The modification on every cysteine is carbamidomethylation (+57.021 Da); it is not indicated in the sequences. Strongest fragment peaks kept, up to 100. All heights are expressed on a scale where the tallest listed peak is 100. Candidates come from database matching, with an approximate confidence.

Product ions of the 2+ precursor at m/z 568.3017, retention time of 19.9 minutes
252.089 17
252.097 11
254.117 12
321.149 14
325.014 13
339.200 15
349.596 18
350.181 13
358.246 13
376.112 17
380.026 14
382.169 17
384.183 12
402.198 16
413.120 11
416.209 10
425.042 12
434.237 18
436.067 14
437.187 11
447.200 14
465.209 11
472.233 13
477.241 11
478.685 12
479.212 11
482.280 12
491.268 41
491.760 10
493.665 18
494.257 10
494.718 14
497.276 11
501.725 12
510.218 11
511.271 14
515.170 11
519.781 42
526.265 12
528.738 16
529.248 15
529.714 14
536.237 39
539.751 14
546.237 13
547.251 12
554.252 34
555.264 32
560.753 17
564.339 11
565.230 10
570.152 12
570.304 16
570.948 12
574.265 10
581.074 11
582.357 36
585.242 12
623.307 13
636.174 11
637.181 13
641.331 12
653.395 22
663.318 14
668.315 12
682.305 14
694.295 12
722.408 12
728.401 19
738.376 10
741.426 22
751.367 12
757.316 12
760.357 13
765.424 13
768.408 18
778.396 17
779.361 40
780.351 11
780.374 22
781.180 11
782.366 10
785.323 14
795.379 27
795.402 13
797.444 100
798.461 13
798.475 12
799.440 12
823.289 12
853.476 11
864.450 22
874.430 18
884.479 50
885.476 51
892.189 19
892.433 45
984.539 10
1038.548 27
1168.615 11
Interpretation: PGPSGSAPQLPK - firm, 99%
Modified residues: none; Elemental formula: C50H82N14O16; Theoretical neutral mass: 1134.6033 Da; Share of listed intensity explained: 38%; Backbone bonds with an ion: 8 of 11; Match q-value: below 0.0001; Residues the ladder does not order: G5-S6, P8-Q9, P11-K12
Annotated peaks:
m/z 582.357: y5
m/z 653.395: y6
m/z 797.444: y8
m/z 884.479: y9
m/z 491.268: y10++
m/z 1038.548: y11
m/z 519.781: y11++
m/z 554.252: b7
m/z 779.361: b9
m/z 892.433: b10
m/z 722.408: y7-H2O
m/z 511.271: y11-NH3++
m/z 321.149: b4-H2O
m/z 465.209: b6-H2O
m/z 536.237: b7-H2O
m/z 874.430: b10-H2O
m/z 751.367: a9
m/z 864.450: a10
m/z 339.200: int PQL
m/z 384.183: int SAPQ
m/z 885.476: y9 iso1

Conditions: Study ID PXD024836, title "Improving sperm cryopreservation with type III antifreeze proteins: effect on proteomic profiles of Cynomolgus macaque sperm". The study asks how antifreeze protein III (AFP III) protects cynomolgus macaque sperm during cryopreservation. Sperm proteomes of three groups were compared: fresh sperm, sperm frozen-thawed without AFP III, and sperm frozen-thawed with 0.1 µg/ml AFP III. Experimental condition: organism: Macaca fascicularis; material: sperm. Protease: trypsin. Instrument for these spectra: timsTOF Pro.